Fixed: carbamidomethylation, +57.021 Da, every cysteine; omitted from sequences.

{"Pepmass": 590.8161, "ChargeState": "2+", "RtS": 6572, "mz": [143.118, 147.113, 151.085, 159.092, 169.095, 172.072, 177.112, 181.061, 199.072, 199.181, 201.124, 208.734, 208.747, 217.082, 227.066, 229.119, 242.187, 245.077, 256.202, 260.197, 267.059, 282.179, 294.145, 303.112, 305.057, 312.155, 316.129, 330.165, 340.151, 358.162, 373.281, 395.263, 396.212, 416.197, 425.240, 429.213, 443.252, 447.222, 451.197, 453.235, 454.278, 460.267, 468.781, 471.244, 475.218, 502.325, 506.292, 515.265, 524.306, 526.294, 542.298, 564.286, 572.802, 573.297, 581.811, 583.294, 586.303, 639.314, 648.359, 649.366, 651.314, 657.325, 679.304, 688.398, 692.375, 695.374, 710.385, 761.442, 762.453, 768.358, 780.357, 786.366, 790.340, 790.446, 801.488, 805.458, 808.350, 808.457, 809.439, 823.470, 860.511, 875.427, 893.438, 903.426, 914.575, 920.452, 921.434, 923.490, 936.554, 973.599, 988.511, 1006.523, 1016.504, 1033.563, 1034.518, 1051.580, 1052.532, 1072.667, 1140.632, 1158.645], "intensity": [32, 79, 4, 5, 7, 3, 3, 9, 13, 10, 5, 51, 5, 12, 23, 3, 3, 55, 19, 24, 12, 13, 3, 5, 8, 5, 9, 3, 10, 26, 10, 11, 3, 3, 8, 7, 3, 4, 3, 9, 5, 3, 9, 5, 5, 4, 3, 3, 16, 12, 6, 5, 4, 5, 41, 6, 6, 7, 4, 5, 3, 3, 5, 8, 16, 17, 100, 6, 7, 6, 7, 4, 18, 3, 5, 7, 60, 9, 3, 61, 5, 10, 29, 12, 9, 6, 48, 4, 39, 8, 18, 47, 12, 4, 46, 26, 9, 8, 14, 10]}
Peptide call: EDLIWEILK, carrying a sodium ion in place of a proton (+21.982 Da) at an undetermined site [90%]
Taxon: Mus musculus
Fragment annotation: 147.113 -> y_1; 159.092 -> immonium W; 201.124 -> internal-DL-CO; 217.082 -> a_2; 227.066 -> b_2-H2O; 229.119 -> internal-DL; 242.187 -> y_2-H2O; 245.077 -> b_2; 260.197 -> y_2; 330.165 -> a_3; 340.151 -> b_3-H2O; 358.162 -> b_3; 373.281 -> y_3; 443.252 -> a_4; 451.197 -> internal-IWE[Cation:Na]; 453.235 -> b_4-H2O; 460.267 -> y_7-NH3^2+; 468.781 -> y_7^2+; 471.244 -> b_4; 506.292 -> y_4-H2O; 524.306 -> y_4; 526.294 -> y_8^2+; 581.811 -> prec-H2O^2+; 639.314 -> b_5-H2O; 657.325 -> b_5; 692.375 -> y_5-H2O; 710.385 -> y_5; 780.357 -> a_6; 790.340 -> b_6-H2O; 805.458 -> y_6-H2O; 808.350 -> b_6; 823.470 -> y_6; 893.438 -> a_7; 903.426 -> b_7-H2O; 921.434 -> b_7; 936.554 -> y_7; 1006.523 -> a_8; 1016.504 -> b_8-H2O; 1033.563 -> y_8-H2O; 1034.518 -> b_8; 1051.580 -> y_8

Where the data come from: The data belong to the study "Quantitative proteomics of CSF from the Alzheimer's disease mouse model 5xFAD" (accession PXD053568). Organism of origin: Mus musculus. Recorded for this sample: material: cerebrospinal fluid. Digest: trypsin. The measurements used Q Exactive HF as the mass spectrometer and HCD for fragmentation.